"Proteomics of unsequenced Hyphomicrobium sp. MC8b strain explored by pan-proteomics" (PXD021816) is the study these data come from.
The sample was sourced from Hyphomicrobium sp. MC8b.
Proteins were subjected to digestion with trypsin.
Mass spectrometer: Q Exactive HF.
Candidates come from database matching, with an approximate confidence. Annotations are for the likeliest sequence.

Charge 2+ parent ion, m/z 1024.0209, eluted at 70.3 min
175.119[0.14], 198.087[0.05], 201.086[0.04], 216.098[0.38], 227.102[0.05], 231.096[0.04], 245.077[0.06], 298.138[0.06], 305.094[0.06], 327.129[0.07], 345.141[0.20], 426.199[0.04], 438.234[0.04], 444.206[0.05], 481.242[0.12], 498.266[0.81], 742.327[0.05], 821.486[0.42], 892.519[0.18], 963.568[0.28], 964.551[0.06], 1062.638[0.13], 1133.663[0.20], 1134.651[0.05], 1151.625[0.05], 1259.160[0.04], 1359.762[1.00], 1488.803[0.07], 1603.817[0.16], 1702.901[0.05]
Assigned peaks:
m/z 175.119: y1
m/z 498.266: y4
m/z 821.486: y7
m/z 892.519: y8
m/z 963.568: y9
m/z 1062.638: y10
m/z 1133.663: y11
m/z 1359.762: y13
m/z 1488.803: y14
m/z 1603.817: y15
m/z 1702.901: y16
m/z 216.098: b2
m/z 345.141: b3
m/z 444.206: b4
m/z 481.242: y4-NH3
m/z 198.087: b2-H2O
m/z 327.129: b3-H2O
m/z 426.199: b4-H2O
m/z 201.086: int EA
m/z 227.102: int EP
m/z 231.096: int TE
m/z 245.077: int DE
m/z 298.138: int PEA
Peptide call: NTEVDEPEAVAAPLLPPER
ID confidence: very high, 99%
Formula: C89H143N23O32; Precursor mass error: +0.1 ppm; Matched intensity: 93%; Backbone bonds with an ion: 12 of 18; Source protein: DNA-directed RNA polymerase subunit omega (rpoZ, A0A1I7N1Q8); Neutral mass: 2046.027 Da